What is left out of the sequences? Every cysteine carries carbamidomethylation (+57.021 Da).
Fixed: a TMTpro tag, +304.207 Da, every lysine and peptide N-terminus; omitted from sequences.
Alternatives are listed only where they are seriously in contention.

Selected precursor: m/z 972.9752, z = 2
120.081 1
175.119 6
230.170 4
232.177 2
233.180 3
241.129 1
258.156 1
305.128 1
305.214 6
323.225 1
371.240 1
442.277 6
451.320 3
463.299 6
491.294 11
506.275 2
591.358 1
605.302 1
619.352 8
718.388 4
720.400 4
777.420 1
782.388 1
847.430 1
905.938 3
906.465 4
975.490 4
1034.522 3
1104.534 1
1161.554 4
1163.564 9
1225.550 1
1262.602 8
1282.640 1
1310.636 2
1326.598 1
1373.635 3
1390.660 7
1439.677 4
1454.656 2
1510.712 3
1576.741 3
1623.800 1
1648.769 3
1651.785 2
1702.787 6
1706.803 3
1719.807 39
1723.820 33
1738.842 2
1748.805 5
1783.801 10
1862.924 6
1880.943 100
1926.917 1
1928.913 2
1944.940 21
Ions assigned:
y1 +R	175.119
y4 +ALM(ox)	506.275
y6 +FE	782.388
y10	1225.550
y11 +T	1326.598
y12 +Q	1454.656
b1 +W	491.294
b2 +Q	619.352
b3 +T	720.400
b4 +G	777.420
b5 +E	906.465
b6 +Q	1034.522
b7 +E	1163.564
b8 +F	1310.636
b9 +E	1439.677
b10 +A	1510.712
b11 +L	1623.800
y2-CH4SO	258.156
y2-NH3	305.128
y3-CH4SO	371.240
y4-CH4SO	442.277
y6-CH4SO	718.388
y7-CH4SO	847.430
y8-CH4SO	975.490
y9-CH4SO	1104.534
y10-CH4SO	1161.554
y11-CH4SO	1262.602
y12-CH4SO	1390.660
a1	463.299
a2	591.358
a8	1282.640
parent	1944.940
imm F	120.081
intact tag	305.214
Potential peptides:
  WQTGEQEFEALM(ox)R, probability 0.99
Chemical formula: C79[13C]7H130N20[15N]2O27S
Calculated monoisotopic mass: 1943.9372 Da
Precursor error: -0.7 ppm
Share of listed intensity explained: 37%
Backbone bonds with an ion: 12 of 12
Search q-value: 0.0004
Protein: Alpha-adducin (ADD1, A0A9F2R4E5)
Protein's organism: Python bivittatus
Observed mass: 1943.936 Da

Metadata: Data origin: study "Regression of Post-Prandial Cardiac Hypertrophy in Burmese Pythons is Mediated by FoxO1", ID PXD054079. The sample originates from Python bivittatus. Conditions of this sample: material: heart ventricle tissue; mixed: pooled feeding timepoints (TMT multiplex). Protease used: trypsin. The experiment used Q Exactive HF-X as its mass spectrometer. Fragments with a clear isotope pattern were recalculated as singly charged ions.